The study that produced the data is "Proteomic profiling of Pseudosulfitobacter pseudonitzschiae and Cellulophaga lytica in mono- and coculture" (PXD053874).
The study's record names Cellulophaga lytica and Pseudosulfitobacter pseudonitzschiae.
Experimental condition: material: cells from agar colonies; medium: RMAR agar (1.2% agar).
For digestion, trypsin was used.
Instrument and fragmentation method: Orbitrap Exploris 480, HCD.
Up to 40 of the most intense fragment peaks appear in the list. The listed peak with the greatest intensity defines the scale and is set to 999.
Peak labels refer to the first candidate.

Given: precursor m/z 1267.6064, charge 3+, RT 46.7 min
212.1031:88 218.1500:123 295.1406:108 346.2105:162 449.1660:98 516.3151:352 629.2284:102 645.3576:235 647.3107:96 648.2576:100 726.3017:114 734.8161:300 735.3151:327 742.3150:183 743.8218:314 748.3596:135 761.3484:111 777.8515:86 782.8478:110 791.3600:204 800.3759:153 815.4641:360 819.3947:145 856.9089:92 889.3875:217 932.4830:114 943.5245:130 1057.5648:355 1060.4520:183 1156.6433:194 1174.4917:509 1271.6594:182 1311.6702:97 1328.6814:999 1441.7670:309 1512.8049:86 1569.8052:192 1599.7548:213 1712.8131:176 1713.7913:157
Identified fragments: 218.1500 is y2 | 346.2105 is y3 | 516.3151 is y5 | 645.3576 is y6 | 815.4641 is y8 | 943.5245 is y9 | 1057.5648 is y10 | 1156.6433 is y11 | 1271.6594 is y12 | 1328.6814 is y13 | 1441.7670 is y14 | 1512.8049 is y15 | 629.2284 is b5 | 742.3150 is b6 | 889.3875 is b7 | 1060.4520 is b9 | 1174.4917 is b10 | 743.8218 is b13 2+ | 1712.8131 is b15 | 856.9089 is b15 2+ | 1311.6702 is y13-NH3 | 734.8161 is b13-H2O 2+ | 735.3151 is b13-NH3 2+ | 791.3600 is b14-H2O 2+ | 212.1031 is internal NP | 449.1660 is internal FGED
Matches: {"DNFDHIFGNNPNTLIFGEDAGAIGDVNQGLEGLQAK": "90%"}
Formula: C166H250N46O57; Theoretical neutral mass: 3799.8078 Da; Intensity explained: 78%; Species: Cellulophaga lytica